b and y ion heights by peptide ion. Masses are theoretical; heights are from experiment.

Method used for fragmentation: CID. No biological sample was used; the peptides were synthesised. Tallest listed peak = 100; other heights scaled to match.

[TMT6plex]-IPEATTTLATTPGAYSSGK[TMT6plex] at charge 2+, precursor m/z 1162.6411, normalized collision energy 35
343.254 (8) "b1+"
376.276 (2) "y1+"
433.297 (3) "y2+"
520.329 (4) "y3+"
569.350 (6) "b3+"
607.361 (5) "y4+"
640.387 (6) "b4+"
741.434 (4) "b5+"
770.425 (7) "y5+"
841.462 (3) "y6+"
842.482 (5) "b6+"
898.483 (5) "y7+"
943.530 (12) "b7+"
991.518 (15) "y18++"
995.536 (100) "y8+"
1056.614 (18) "b8+"
1096.584 (32) "y9+"
1127.651 (31) "b9+"
1197.631 (30) "y10+"
1228.699 (15) "b10+"
1268.668 (38) "y11+"
1329.746 (14) "b11+"
1381.752 (14) "y12+"
1482.800 (10) "y13+"
1483.821 (5) "b13+"
1554.858 (3) "b14+"
1583.848 (9) "y14+"
1684.896 (6) "y15+"
1717.921 (2) "b15+"
1755.933 (7) "y16+"
1804.953 (2) "b16+"
1949.006 (1) "b18+"
1982.028 (26) "y18+"

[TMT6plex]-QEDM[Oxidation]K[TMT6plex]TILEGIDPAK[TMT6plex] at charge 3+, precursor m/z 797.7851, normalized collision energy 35
330.200 (1) "y4++"
376.276 (14) "y1+"
447.313 (2) "y2+"
487.271 (2) "b2+"
544.366 (83) "y3+"
602.298 (19) "b3+"
604.323 (5) "b6++"
643.382 (1) "y10++"
659.393 (12) "y4+"
660.865 (13) "b7++"
717.407 (14) "b8++"
749.334 (2) "b4+"
772.477 (3) "y5+"
781.929 (22) "b9++"
810.439 (13) "b10++"
822.011 (2) "y11++"
829.498 (12) "y6+"
866.981 (18) "b11++"
895.529 (15) "y12++"
924.495 (100) "b12++"
958.541 (5) "y7+"
973.021 (1) "b13++"
1008.540 (3) "b14++"
1071.625 (6) "y8+"
1320.723 (1) "b7+"

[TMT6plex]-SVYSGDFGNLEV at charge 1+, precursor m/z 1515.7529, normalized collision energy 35
579.334 (13) "b3+"
666.366 (11) "b4+"
723.387 (6) "b5+"
838.414 (100) "b6+"
985.483 (21) "b7+"
1042.504 (16) "b8+"
1100.490 (4) "y10+"
1156.547 (52) "b9+"
1269.631 (59) "b10+"
1398.674 (93) "b11+"

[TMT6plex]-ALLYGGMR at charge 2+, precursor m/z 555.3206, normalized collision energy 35
175.119 (19) "y1+"
301.207 (48) "b1+"
306.159 (2) "y2+"
363.181 (13) "y3+"
405.221 (3) "y7++"
414.291 (62) "b2+"
420.202 (18) "y4+"
527.375 (98) "b3+"
583.266 (45) "y5+"
690.439 (56) "b4+"
696.350 (52) "y6+"
747.460 (36) "b5+"
804.482 (100) "b6+"
809.434 (74) "y7+"
935.522 (49) "b7+"

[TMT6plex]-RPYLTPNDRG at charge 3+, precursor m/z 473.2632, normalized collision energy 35
193.639 (2) "b1++"
232.140 (21) "y2+"
279.635 (8) "y5++"
323.697 (3) "b3++"
330.159 (3) "y6++"
347.167 (2) "y3+"
380.239 (6) "b4++"
386.271 (5) "b1+"
430.763 (23) "b5++"
461.210 (15) "y4+"
536.311 (18) "b7++"
558.263 (38) "y5+"
593.825 (100) "b8++"
646.387 (1) "b3+"
659.311 (12) "y6+"
759.471 (1) "b4+"
772.395 (3) "y7+"
860.519 (2) "b5+"
1032.511 (2) "y9+"

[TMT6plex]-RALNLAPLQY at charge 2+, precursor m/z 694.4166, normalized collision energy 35
310.140 (5) "y2+"
386.271 (2) "b1+"
399.263 (2) "b5++"
423.224 (1) "y3+"
434.782 (10) "b6++"
483.308 (7) "b7++"
520.277 (17) "y4+"
539.850 (13) "b8++"
570.393 (2) "b3+"
591.314 (6) "y5+"
603.880 (100) "b9++"
684.435 (3) "b4+"
797.519 (6) "b5+"
868.557 (49) "b6+"
1078.693 (10) "b8+"